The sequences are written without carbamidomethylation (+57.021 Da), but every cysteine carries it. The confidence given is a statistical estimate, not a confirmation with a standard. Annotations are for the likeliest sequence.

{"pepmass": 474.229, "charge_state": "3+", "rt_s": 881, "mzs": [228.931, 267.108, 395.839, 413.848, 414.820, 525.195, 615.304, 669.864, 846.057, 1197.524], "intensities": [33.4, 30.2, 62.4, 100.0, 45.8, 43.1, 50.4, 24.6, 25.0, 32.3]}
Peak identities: y5 (615.304), b2 +EH (267.108), b4 +EE (525.195)
Proposed peptides:
1. EHEEPALTTHEK	0.90
Calculated monoisotopic mass: 1419.6630 Da; Backbone bonds with an ion: 3 of 11; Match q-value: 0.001; Neutral mass: 1419.665 Da; Stretches of unproven order: E1-H2, P5-L7, T8-K12

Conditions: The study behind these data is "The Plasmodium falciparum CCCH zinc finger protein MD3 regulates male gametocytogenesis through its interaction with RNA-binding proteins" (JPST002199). Conditions of this sample: organism: Plasmodium falciparum. The digest was prepared with trypsin. Fragmentation type: HCD.